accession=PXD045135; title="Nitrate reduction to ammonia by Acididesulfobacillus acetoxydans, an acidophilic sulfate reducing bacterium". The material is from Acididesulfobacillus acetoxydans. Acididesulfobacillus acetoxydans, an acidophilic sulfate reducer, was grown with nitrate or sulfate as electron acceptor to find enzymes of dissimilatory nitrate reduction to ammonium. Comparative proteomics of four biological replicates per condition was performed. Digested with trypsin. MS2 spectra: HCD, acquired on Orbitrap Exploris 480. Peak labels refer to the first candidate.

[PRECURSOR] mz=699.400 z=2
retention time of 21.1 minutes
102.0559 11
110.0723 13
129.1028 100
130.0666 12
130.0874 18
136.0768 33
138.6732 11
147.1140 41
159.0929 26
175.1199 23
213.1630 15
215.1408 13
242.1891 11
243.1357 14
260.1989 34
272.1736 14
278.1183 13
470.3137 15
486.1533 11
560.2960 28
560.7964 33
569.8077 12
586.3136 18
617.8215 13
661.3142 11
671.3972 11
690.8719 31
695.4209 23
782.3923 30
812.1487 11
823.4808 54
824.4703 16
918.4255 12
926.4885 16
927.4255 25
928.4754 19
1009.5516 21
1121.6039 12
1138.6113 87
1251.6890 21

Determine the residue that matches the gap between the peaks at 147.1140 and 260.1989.
A gap of 113.0849 fits leucine or isoleucine (L/I), residue mass 113.0841.

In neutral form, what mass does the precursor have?
Applying (m/z − 1.00728) × 2 yields 1396.785 Da.

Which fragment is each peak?
m/z 147.1140: y1
m/z 260.1989: y2
m/z 928.4754: y8
m/z 470.3137: b4
m/z 695.4209: b7
m/z 823.4808: b8
m/z 1009.5516: b9
m/z 1138.6113: b10
m/z 569.8077: b10^2
m/z 1251.6890: b11
m/z 129.1028: y1-H2O
m/z 130.0874: y1-NH3
m/z 242.1891: y2-H2O
m/z 560.7964: b10-H2O^2
m/z 213.1630: VL internal
m/z 215.1408: LT internal
m/z 243.1357: EI internal
m/z 102.0559: E immonium
m/z 159.0929: W immonium

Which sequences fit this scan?
RVLTPGAQWEIK, 99%

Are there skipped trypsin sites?
The count is 1, after R1.

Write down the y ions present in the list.
y1, y2 and y8.

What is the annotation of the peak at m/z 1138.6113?
Ion: b10. m/z: 1138.6113. Corresponds to the first 10 residues (RVLTPGAQWE), charge 1+.